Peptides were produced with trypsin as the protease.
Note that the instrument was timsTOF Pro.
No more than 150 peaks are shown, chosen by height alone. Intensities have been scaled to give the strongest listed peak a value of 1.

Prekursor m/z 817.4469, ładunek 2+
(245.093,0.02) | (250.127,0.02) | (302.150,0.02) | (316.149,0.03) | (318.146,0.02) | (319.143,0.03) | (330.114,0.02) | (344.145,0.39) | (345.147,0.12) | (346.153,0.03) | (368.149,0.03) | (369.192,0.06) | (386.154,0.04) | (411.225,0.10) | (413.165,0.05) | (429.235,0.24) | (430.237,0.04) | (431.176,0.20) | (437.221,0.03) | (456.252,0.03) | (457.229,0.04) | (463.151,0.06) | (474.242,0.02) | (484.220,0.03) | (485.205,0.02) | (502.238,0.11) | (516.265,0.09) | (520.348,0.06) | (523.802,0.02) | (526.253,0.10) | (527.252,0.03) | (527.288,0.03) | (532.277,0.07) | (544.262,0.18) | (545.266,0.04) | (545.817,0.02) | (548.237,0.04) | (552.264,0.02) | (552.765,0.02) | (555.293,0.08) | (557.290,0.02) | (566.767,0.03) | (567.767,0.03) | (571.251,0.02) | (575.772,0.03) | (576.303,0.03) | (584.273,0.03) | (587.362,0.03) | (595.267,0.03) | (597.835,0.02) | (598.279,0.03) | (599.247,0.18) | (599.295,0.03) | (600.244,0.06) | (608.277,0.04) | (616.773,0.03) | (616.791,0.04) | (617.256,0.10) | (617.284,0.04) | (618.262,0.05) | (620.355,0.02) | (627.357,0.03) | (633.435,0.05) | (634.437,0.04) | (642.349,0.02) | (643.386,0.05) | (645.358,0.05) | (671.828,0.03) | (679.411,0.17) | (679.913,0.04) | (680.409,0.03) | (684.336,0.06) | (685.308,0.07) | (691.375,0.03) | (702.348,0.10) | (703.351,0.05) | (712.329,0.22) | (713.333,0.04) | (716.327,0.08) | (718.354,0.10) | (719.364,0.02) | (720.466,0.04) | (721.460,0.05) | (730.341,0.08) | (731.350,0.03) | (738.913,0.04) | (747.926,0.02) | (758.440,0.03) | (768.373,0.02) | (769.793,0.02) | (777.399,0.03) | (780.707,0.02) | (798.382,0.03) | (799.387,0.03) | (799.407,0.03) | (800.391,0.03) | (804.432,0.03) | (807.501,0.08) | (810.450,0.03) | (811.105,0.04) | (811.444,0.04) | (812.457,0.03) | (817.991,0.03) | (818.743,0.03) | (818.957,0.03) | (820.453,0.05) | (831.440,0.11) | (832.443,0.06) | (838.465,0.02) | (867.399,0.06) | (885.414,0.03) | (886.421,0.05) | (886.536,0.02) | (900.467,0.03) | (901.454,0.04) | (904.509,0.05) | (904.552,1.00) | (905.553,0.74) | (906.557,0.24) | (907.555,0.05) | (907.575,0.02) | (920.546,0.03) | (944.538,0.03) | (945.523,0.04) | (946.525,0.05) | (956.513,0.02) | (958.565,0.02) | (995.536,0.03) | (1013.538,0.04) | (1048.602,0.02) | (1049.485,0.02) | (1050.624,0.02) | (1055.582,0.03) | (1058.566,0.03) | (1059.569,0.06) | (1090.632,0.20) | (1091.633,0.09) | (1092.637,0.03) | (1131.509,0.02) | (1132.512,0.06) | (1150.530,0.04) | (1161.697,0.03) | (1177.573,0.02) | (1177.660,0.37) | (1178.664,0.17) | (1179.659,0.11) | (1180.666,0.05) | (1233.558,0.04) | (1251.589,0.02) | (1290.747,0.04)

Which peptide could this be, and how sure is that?
#1 LDDISWPSSIFLLK	99%

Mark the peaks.
* 316.149 = a3
* 344.145 = b3
* 345.147 = b3+i
* 346.153 = b3+2i
* 429.235 = a4
* 430.237 = a4+i
* 431.176 = internal-DDIS
* 457.229 = b4
* 516.265 = a5
* 520.348 = y4
* 526.253 = b5-H2O
* 527.252 = b5-H2O+i
* 532.277 = internal-PSSIF
* 544.262 = b5
* 545.266 = b5+i
* 545.817 = y9(2+)
* 633.435 = y5
* 634.437 = y5+i
* 645.358 = internal-PSSIFL
* 702.348 = a6
* 703.351 = a6+i
* 712.329 = b6-H2O
* 713.333 = b6-H2O+i
* 720.466 = y6
* 730.341 = b6
* 731.350 = b6+i
* 807.501 = y7
* 886.536 = y8-H2O
* 904.552 = y8
* 905.553 = y8+i
* 906.557 = y8+2i
* 907.555 = y8+3i
* 1090.632 = y9
* 1091.633 = y9+i
* 1092.637 = y9+2i
* 1177.660 = y10
* 1178.664 = y10+i
* 1179.659 = y10+2i
* 1180.666 = y10+3i
* 1290.747 = y11

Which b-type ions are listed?
b3, b4, b5 and b6.

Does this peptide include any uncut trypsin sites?
No, none.

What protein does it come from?
Methyltransferase FkbM domain-containing protein (XAT740_LOCUS52010, A0A816DD68, Adineta ricciae), residues 254 to 267 (not unique: other genes encoding it, 5).

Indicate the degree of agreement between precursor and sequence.
The calculated m/z is 817.4454, so the error is +1.8 ppm.